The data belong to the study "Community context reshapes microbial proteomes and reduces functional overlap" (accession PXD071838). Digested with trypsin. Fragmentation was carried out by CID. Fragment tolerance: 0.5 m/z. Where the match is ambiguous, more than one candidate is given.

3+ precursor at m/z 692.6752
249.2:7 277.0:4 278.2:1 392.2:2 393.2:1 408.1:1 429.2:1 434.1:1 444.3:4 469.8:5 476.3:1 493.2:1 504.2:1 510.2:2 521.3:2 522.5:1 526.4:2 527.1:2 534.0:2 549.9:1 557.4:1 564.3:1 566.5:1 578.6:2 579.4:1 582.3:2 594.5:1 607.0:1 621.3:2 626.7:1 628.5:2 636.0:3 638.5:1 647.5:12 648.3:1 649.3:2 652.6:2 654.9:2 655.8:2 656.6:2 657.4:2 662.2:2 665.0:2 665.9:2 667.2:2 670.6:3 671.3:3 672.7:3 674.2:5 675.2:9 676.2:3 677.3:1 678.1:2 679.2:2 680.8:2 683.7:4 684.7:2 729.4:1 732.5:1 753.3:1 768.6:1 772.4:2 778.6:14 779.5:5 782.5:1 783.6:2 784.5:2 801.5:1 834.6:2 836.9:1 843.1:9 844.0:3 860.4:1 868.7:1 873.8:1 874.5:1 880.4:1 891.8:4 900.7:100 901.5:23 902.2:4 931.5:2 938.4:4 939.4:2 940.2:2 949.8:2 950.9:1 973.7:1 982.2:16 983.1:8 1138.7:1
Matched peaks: 900.7 is y15++ or b15++ | 982.2 is y16++ | 778.6 is y13++ | 647.5 is y11++ | 843.1 is y14++ | 249.2 is a2 | 469.8 is y8++ | 938.4 is y8 | 277.0 is b2 | 444.3 is y4 | 939.4 is y8 M+1
Top candidate: IYDEYVNQLPM[Oxidation]HIPAEK, probability 99%
Mods: oxidation on M11 | Formula: C94H142N22O29S | Mass error: +0.2 ppm | Cleavages seen: 7 of 16 | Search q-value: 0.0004 | Source protein: Alpha-D-xyloside xylohydrolase (SAMN02745229_00985, A0A1M5WB85) | Position in protein: 426-442 | Species: Butyrivibrio fibrisolvens | Observed mass: 2075.004 Da | Stretches of unproven order: Y5-V6, N7-L9, P10-I13, P14-K17